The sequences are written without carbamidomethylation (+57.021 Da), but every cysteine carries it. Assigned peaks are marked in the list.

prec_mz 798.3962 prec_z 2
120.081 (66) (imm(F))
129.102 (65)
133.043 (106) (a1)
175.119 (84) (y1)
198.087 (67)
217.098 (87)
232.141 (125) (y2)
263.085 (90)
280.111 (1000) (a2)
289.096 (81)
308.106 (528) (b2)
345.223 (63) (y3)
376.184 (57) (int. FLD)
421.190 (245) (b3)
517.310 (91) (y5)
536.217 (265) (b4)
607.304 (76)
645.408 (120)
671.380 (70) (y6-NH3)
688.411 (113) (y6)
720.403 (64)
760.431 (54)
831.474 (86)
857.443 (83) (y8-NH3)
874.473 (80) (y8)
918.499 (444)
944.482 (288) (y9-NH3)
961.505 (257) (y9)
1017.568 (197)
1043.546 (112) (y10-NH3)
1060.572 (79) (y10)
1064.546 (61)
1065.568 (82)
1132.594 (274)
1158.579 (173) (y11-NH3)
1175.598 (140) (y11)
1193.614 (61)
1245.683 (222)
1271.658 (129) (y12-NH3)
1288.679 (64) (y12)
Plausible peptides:
1. CFLDVSADK[Carbamyl]TALGR [0.70]

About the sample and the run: The biological source of the sample is Dreissena polymorpha. Enzymatic digestion was performed using trypsin. The mass spectrometer was Q Exactive.